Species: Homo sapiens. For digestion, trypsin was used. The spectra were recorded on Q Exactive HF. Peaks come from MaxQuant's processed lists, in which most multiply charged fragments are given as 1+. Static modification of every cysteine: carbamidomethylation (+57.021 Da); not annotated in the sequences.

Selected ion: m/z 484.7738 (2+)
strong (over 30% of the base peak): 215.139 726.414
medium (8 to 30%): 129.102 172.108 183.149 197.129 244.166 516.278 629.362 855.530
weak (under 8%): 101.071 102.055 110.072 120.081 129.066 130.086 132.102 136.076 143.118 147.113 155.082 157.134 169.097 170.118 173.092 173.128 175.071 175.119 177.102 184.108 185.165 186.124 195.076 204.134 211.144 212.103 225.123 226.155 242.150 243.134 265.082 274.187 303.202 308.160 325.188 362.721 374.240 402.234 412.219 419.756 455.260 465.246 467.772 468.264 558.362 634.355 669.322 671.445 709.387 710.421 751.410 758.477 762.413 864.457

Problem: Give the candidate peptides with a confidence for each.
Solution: EIPLNSAPK (high)

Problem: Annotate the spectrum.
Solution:
147.113,y1+ +K
244.166,y2+ +P
402.234,y4+ +SA
516.278,y5+ +N
629.362,y6+ +L
726.414,y7+ +P
243.134,b2+ +EI
129.102,y1-H2O+
130.086,y1-NH3+
226.155,y2-H2O+
709.387,y7-NH3+
225.123,b2-H2O+
102.055,a1+
215.139,a2+
169.097,internal AP
183.149,internal IP-CO
211.144,internal IP
325.188,internal PLN
412.219,internal PLNS